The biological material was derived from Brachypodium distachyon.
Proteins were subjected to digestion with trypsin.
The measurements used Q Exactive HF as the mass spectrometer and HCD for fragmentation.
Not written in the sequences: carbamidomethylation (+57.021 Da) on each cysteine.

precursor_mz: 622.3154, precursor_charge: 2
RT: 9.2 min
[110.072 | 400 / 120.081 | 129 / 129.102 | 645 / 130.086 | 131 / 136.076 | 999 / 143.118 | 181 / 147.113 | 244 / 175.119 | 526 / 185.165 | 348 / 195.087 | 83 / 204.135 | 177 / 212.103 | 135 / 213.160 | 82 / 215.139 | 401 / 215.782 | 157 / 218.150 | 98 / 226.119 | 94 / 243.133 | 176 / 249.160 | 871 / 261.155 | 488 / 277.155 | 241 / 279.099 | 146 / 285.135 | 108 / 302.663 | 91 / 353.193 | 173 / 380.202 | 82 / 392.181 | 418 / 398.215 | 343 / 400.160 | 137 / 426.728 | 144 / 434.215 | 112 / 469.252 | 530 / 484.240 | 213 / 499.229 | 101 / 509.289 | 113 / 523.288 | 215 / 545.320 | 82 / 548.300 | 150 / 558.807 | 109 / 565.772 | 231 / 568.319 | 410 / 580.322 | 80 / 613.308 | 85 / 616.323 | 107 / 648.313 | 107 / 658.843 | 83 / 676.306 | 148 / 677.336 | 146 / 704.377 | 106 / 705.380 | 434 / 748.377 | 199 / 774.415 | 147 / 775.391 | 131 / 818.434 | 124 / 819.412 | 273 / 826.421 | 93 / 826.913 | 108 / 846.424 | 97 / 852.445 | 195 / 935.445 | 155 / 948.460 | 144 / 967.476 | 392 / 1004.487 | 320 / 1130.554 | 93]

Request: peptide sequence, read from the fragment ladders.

The precursor's neutral mass is 1242.616 Da, given m/z 622.3154 and charge 2+.

y fragments, read from the C-terminus, starting with one water and one proton (19.018):
y1 147.113: +128.095 = K
y2 204.135: +57.022 = G
y3 261.155: +57.020 = G
y4 398.215: +137.060 = H
y5 469.252: +71.037 = A
y6 568.319: +99.067 = V
y7 705.380: +137.061 = H
y8 852.445: +147.065 = F
y9 967.476: +115.031 = D
Last y ion to whole peptide (MH+): 276.15 = possibly L/I + Y (order not shown)

The b series is read from the N-terminus and starts from a proton (1.007):
b2 277.155: +276.148 = possibly L/I + Y (order not shown)
b3 392.181: +115.026 = D
b5 676.306: +284.125 = possibly F + H (order not shown)

Together the steps give (276.148 Da)DFHVAHGGK, with each open stretch written as its mass.

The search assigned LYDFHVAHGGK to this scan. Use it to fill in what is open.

Gap 276.148 -> LY (276.147)
Total: 1242.615 Da calculated, 1242.616 Da from the precursor.

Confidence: secure, 99%
Marked peaks:
  136.08 imm(Y)
  249.16 a2
  129.10 y1-H2O
  469.25 y5
  261.16 y3
  705.38 y7
  392.18 b3
  568.32 y6
  110.07 imm(H)
  967.48 y9
  398.22 y4
  147.11 y1
  277.16 b2
  565.77 y10++
  484.24 y9++
  852.45 y8
  204.14 y2
  353.19 y7++
  676.31 b5
  279.10 internal YD
  426.73 y8++
  400.16 internal DFH
  130.09 y1-NH3
  120.08 imm(F)
  285.14 internal FH
  648.31 a5
  499.23 internal DFHV
  613.31 p-H2O++
  195.09 internal HG
  380.20 y4-H2O